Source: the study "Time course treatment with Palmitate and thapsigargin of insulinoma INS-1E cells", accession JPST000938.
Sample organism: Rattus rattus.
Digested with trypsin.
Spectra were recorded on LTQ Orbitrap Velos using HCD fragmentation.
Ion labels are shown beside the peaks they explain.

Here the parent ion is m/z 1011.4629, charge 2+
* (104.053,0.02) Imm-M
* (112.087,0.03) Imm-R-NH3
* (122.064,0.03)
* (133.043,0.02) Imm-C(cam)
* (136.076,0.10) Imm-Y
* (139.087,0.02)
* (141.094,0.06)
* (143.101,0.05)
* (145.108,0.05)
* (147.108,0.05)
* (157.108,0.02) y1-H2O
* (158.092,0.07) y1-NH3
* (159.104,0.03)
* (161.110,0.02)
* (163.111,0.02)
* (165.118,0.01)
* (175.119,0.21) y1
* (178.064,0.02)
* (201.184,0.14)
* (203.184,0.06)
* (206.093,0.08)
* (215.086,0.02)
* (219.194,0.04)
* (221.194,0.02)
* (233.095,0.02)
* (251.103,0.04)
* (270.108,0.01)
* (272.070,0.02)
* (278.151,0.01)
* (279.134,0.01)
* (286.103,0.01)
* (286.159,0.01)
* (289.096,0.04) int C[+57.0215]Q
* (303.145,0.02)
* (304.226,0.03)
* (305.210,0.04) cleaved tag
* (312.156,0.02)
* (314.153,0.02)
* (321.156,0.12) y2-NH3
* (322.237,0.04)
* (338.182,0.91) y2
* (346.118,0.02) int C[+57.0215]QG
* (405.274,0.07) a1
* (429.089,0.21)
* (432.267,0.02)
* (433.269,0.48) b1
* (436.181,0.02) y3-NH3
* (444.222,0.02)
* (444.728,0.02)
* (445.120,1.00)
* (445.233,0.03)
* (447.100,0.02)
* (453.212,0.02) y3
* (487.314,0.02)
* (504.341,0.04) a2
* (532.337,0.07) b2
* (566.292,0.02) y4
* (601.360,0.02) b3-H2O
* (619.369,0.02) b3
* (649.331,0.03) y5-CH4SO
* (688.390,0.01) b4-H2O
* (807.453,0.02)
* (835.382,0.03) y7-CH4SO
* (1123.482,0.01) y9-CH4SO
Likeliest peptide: [+304.2054]-QVSSEC[+57.0215]QGEM[+15.9949]LDYR (0.99)
Formula: C75[13C]7H132N23[15N]O31S2; Mass error: -1.2 ppm; Matched intensity: 51%; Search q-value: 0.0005; Protein: Golgi apparatus protein 1 (Glg1, Q62638); Stretches of unproven order: S4-M10